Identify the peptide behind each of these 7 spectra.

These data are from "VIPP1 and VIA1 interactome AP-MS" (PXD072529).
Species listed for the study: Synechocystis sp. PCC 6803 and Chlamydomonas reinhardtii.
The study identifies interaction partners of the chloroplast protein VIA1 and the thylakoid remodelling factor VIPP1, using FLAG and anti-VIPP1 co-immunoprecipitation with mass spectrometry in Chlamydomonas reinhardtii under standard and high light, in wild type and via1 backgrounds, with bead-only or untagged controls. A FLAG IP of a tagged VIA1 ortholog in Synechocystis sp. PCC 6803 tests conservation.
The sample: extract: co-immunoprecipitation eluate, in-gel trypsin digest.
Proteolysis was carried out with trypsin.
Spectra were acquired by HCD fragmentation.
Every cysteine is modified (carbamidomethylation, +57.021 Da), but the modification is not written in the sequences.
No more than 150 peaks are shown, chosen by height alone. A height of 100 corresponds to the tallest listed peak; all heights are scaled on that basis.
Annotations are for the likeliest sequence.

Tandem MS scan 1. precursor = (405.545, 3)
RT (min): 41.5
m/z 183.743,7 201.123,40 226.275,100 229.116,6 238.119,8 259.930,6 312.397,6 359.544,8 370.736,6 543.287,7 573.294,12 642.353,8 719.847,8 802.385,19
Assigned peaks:
ion	m/z
a2	201.123
b2	229.116
y5	543.287
y6	642.353
y7	802.385
Candidate: DLAICVHGTTK (0.90)
Calculated monoisotopic mass: 1213.6125 Da
Source protein: Isocitrate dehydrogenase [NADP] (CHLRE_04g214500v5, A0A2K3DTT8)
Position in protein: 405-415

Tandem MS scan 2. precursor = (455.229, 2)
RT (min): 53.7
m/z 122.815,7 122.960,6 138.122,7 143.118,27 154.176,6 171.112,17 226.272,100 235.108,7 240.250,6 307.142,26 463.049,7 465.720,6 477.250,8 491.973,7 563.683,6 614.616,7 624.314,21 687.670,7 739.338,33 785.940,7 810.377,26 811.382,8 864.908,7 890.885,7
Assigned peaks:
ion	m/z
a2	143.118
b2	171.112
y2	307.142
y4	477.250
y5	624.314
y6	739.338
y7	810.377
y7 isotope	811.382
Candidate: VADFGLCK (0.99)
Calculated monoisotopic mass: 908.4426 Da

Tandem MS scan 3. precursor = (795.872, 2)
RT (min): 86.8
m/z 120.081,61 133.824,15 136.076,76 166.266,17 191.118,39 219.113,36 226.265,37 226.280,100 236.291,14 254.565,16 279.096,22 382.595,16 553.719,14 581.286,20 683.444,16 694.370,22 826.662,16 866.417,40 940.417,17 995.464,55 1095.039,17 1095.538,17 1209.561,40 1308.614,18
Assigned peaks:
ion	m/z
Imm-F	120.081
Imm-Y	136.076
a2	191.118
b2	219.113
YD internal	279.096
y5	581.286
y6	694.370
y8	866.417
y9	995.464
y11	1209.561
Candidate: FAYDVEGDIAAYEK (0.90)
Calculated monoisotopic mass: 1589.7250 Da
Source protein: Adenylosuccinate synthetase, chloroplastic (PURA, A8IW34)
Position in protein: 211-224

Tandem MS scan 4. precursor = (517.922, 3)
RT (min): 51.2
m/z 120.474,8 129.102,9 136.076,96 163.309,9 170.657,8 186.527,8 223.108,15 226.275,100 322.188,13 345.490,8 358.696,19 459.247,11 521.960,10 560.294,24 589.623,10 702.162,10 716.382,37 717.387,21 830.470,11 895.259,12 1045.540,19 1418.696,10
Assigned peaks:
ion	m/z
Imm-Y	136.076
a2	223.108
y2	322.188
y6(2+)	358.696
y3	459.247
y4	560.294
y6	716.382
y6 isotope	717.387
y9	1045.540
Candidate: YSQQTDLGVTHFR (0.90)
Calculated monoisotopic mass: 1550.7478 Da
Source protein: MPN domain-containing protein (CHLRE_01g016050v5, A0A2K3E5Q8)
Position in protein: 1406-1418

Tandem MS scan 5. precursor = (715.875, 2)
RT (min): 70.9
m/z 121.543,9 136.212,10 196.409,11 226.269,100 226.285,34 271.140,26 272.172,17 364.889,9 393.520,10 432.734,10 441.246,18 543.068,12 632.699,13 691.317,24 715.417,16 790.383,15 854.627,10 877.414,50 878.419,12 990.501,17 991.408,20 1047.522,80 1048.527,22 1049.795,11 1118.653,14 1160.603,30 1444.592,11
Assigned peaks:
ion	m/z
b3	271.140
b5	441.246
y6	691.317
y7	790.383
y8	877.414
y8 isotope	878.419
y9	990.501
y10	1047.522
y10 isotope	1048.527
y11	1160.603
Candidate: AAQLGLSVACVEGR (0.90)
Calculated monoisotopic mass: 1429.7347 Da
Source protein: Dihydrolipoyl dehydrogenase (CHLRE_18g749847v5, A8J1T4)
Position in protein: 56-69

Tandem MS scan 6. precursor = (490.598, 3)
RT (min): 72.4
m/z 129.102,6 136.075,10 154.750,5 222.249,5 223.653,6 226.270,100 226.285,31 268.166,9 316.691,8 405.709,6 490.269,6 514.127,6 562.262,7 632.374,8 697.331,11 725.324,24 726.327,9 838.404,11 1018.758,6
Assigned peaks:
ion	m/z
y1-18	129.102
Imm-Y	136.075
y5(2+)	268.166
y6(2+)	316.691
FREE internal	562.262
y6	632.374
a5	697.331
b5	725.324
b5 isotope	726.327
b6	838.404
Candidate: YFREELPAVAFK (0.90)
Calculated monoisotopic mass: 1468.7715 Da
Source protein: CP-type G domain-containing protein (CHLRE_12g533050v5, A0A2K3D4Y7)
Position in protein: 213-224

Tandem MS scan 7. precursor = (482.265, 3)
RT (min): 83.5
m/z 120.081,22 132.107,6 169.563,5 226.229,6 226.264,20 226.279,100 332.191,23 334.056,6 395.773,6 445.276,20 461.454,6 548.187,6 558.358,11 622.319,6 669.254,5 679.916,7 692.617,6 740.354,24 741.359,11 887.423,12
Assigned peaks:
ion	m/z
Imm-F	120.081
y4	332.191
y5	445.276
y6	558.358
b6	740.354
b6 isotope	741.359
b7	887.423
Candidate: EREPLDFIIGAGK (0.90)
Calculated monoisotopic mass: 1443.7722 Da
Source protein: peptidylprolyl isomerase (CHLRE_01g012150v5, A0A2K3E5I4)
Position in protein: 58-70